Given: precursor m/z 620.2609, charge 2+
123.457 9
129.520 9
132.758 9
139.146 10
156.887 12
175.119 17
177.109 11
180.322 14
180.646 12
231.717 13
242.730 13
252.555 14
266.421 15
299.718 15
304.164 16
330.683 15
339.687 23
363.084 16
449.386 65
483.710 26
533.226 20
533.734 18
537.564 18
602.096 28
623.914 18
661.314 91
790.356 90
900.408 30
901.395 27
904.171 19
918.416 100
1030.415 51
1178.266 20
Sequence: SSM(ox)QEEDLER [confident, 99%]
Modifications: oxidation on M3
Molecular formula: C47H78N14O23S
Calculated mass: 1238.5085 Da
Mass error: -1.0 ppm
Matched intensity: 45%
Backbone bonds with an ion: 6 of 9
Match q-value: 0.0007
Neutral mass: 1238.507 Da
Stretches of unproven order: E6-L8
What each peak is: 175.12 y(1), 304.16 y(2), 533.23 y(8)++, 661.31 y(5), 790.36 y(6), 900.41 y(7)-H2O, 901.40 y(7)-NH3, 918.42 y(7)

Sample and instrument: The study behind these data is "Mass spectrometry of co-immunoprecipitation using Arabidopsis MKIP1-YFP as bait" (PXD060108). Source species: Arabidopsis thaliana. Sample details: strain: Col-0; extract: anti-YFP co-immunoprecipitate. Proteolysis was carried out with trypsin. The data come from Q Exactive. Fragment m/z values are singly charged equivalents where a charge could be assigned, and as recorded otherwise.